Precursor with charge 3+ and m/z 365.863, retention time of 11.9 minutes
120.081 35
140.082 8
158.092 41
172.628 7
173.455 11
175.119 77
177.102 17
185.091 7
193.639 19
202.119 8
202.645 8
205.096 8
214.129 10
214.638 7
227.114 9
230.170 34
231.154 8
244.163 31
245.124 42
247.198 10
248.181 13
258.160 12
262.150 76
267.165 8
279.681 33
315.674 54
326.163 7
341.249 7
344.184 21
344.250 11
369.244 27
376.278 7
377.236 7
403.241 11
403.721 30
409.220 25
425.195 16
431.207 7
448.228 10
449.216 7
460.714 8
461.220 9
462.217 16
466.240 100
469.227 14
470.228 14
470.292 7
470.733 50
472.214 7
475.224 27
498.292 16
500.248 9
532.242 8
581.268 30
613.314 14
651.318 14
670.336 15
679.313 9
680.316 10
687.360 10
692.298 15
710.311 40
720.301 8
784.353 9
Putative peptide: (tmt)-REDGFSR
Confidence: 99%
PTMs: a TMT 6/10/11-plex tag on the N-terminus
Calculated monoisotopic mass: 1094.5672 Da
Intensity explained: 58%
Bond coverage: 6 of 6
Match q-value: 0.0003
Residues whose order the peaks leave open: none
Identified fragments: 120.081: imm(F), 158.092: y1-NH3+, 175.119: y1+, 177.102: internal-GF-CO, 193.639: b1++, 205.096: internal-GF, 230.170: intact tag, 245.124: y2-NH3+, 258.160: b2++, 262.150: y2+, 315.674: b3++, 344.184: b4++, 409.220: y3+, 448.228: y4-H2O+, 449.216: y4-NH3+, 466.240: y4+, 498.292: b2-NH3+, 581.268: y5+, 613.314: b3-NH3+, 670.336: b4-NH3+, 687.360: b4+, 692.298: y6-H2O+, 710.311: y6+

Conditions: The analysed material came from Arabidopsis thaliana. The sample: material: seedling. Proteins were proteolysed with trypsin. MS2 spectra: HCD, acquired on Q Exactive.